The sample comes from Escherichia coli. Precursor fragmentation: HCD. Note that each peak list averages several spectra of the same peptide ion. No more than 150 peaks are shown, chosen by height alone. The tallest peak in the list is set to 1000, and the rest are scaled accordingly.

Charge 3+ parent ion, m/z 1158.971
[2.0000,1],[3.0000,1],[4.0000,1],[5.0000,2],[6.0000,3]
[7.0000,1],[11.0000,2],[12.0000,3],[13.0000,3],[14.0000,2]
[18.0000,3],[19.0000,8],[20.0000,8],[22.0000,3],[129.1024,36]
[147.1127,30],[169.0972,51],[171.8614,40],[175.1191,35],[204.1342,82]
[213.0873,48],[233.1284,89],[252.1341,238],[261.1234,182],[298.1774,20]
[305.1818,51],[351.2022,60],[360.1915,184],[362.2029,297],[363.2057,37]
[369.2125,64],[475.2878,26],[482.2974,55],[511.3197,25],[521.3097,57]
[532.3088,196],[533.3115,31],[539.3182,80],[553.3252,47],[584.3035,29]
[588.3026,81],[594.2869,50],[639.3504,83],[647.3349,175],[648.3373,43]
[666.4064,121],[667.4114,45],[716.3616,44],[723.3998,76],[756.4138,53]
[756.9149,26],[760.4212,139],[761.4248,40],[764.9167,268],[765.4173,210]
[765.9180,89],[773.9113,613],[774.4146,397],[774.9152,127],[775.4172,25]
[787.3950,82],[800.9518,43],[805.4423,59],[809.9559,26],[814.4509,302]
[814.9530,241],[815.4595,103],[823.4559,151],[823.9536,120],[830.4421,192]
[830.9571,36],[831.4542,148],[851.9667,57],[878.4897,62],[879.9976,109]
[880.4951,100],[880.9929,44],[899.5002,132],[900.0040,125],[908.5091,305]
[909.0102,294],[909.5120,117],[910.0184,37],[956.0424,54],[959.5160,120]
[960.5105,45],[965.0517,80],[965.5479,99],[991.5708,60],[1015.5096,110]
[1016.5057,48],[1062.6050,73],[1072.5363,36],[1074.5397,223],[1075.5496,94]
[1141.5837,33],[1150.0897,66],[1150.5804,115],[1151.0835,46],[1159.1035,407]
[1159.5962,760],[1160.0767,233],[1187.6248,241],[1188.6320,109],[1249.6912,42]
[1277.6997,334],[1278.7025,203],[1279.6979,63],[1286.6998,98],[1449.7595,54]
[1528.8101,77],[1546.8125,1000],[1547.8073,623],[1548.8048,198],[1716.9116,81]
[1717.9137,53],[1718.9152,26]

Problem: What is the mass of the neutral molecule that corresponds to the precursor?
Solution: In daltons, 3473.891, from (m/z − 1.00728) × 3.

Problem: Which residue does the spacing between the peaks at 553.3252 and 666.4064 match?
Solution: The residue mass of leucine or isoleucine (L/I) is 113.0841, which matches the gap of 113.0812.

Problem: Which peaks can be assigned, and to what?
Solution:
147.1127  y1
204.1342  y2
305.1818  y3
362.2029  y4
475.2878  y5
532.3088  y6
647.3349  y7
760.4212  y8
959.5160  y10
1074.5397  y11
1187.6248  y12
1286.6998  y13
1449.7595  y14
830.4421  y16²⁺
1716.9116  y17
553.3252  b4
666.4064  b5
878.4897  b7
991.5708  b8
1062.6050  b9
1277.6997  b12
639.3504  b12²⁺
723.3998  b14²⁺
823.4559  b16²⁺
879.9976  b17²⁺
908.5091  b18²⁺
965.0517  b19²⁺
129.1024  y1-H2O
175.1191  b3-H2O²⁺
1528.8101  b15-H2O
764.9167  b15-H2O²⁺
899.5002  b18-H2O²⁺
956.0424  b19-H2O²⁺
1249.6912  b24-H2O²⁺
169.0972  internal-PA
213.0873  internal-PD
233.1284  internal-PY-CO
261.1234  internal-PY
360.1915  internal-PYV
369.2125  internal-PATV
482.2974  internal-PATVL
539.3182  internal-PATVLG
588.3026  internal-PYVID
716.3616  internal-PYVIDQ
363.2057  y4 isotope
533.3115  y6 isotope
648.3373  y7 isotope
667.4114  b5 isotope
761.4248  y8 isotope
765.4173  b15-H2O²⁺ isotope
765.9180  b15-H2O²⁺ 2nd isotope
823.9536  b16²⁺ isotope
830.9571  y16²⁺ isotope
880.4951  b17²⁺ isotope
880.9929  b17²⁺ 2nd isotope
900.0040  b18-H2O²⁺ isotope
909.0102  b18²⁺ isotope
909.5120  b18²⁺ 2nd isotope
910.0184  b18²⁺ 3rd isotope
960.5105  y10 isotope
965.5479  b19²⁺ isotope
1075.5496  y11 isotope
1188.6320  y12 isotope
1278.7025  b12 isotope
1279.6979  b12 2nd isotope
1717.9137  y17 isotope
1718.9152  y17 2nd isotope

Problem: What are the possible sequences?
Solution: RPLWLPDIAGGTPATVLGIPYVIDQAIDGIGTGK
Match probability: 0.99
Close rivals: none close

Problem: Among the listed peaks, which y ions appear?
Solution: y1, y2, y3, y4, y5, y6, y7, y8, y10, y11, y12, y13, y14, y16 and y17.